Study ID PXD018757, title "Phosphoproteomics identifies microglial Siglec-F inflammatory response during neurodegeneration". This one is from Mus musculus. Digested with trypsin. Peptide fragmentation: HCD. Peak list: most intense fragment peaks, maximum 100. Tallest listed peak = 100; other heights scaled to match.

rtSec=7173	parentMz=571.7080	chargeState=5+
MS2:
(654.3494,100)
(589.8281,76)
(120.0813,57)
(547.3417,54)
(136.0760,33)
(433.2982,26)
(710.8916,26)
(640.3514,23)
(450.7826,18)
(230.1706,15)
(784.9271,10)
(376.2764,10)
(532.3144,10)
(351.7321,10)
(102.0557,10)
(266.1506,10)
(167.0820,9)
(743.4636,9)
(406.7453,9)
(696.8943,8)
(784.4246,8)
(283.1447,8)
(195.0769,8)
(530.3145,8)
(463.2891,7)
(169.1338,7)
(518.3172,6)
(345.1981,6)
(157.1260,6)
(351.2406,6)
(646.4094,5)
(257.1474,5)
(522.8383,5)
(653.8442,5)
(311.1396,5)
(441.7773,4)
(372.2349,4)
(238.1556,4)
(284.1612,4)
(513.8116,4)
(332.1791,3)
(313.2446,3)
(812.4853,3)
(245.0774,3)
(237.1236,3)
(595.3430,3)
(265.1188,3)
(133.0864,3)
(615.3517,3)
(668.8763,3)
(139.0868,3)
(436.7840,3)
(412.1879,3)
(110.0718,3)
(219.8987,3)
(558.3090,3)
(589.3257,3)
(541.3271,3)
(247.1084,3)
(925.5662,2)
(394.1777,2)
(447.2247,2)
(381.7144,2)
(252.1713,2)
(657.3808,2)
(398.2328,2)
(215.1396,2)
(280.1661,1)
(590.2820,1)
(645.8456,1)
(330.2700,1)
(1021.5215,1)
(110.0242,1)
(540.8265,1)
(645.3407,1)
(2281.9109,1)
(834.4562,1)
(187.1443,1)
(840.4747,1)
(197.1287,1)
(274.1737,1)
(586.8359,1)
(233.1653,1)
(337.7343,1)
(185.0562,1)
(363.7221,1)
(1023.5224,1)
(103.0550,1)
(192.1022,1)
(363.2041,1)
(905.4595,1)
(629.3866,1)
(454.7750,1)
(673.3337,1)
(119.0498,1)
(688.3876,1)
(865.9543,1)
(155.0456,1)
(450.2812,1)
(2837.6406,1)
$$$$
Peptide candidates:
- (+229.16)-DK(+229.16)PTYDEIFYTLS(+79.97)PVNGK(+229.16) [99%]
Modifications: a TMT 6/10/11-plex tag on the N-terminus, a TMT 6/10/11-plex tag on K2, phosphorylation on S13 and a TMT 6/10/11-plex tag on K18
Chemical formula: C120[13C]12H204N24[15N]3O40P
Theoretical neutral mass: 2853.4810 Da
Intensity explained: 78%
Bond coverage: 14 of 17
Protein match: EH domain-containing protein 1 (Ehd1, Q9WVK4)
Position in protein: 444-461
Order not fixed by the main ion series: P3-T4, T11-S13
Peaks accounted for: 376.28 -> y1+ +K(+229.16); 433.30 -> y2+ +G; 547.34 -> y3+ +N; 274.17 -> y3++; 646.41 -> y4+ +V; 743.46 -> y5+ +P; 372.23 -> y5++; 345.20 -> b1+ +(+229.16)-D; 351.73 -> b2++ +K(+229.16); 450.78 -> b4++ +PT; 532.31 -> b5++ +Y; 589.83 -> b6++ +D; 654.35 -> b7++ +E; 710.89 -> b8++ +I; 784.42 -> b9++ +F; 865.95 -> b10++ +Y; 530.31 -> y3-NH3+; 629.39 -> y4-NH3+; 363.72 -> y5-NH3++; 812.49 -> y6-H3PO4+; 406.75 -> y6-H3PO4++; 447.22 -> y6-NH3++; 925.57 -> y7-H3PO4+; 463.29 -> y7-H3PO4++; 513.81 -> y8-H3PO4++; 595.34 -> y9-H3PO4++; 668.88 -> y10-H3PO4++; 441.78 -> b4-H2O++; 645.34 -> b7-H2O++; 169.13 -> PV-CO internal; 187.14 -> TL-CO internal; 197.13 -> PV internal; 215.14 -> TL internal; 237.12 -> TY-CO internal; 245.08 -> DE internal; 247.11 -> TY-H2O internal; 265.12 -> TY internal; 283.14 -> FY-CO internal; 311.14 -> FY internal; 394.18 -> FYT-H2O internal; 412.19 -> FYT internal; 102.06 -> immonium E; 120.08 -> immonium F; 136.08 -> immonium Y; 230.17 -> tag ion; 645.85 -> b7-H2O++ M+1; 784.93 -> b9++ M+1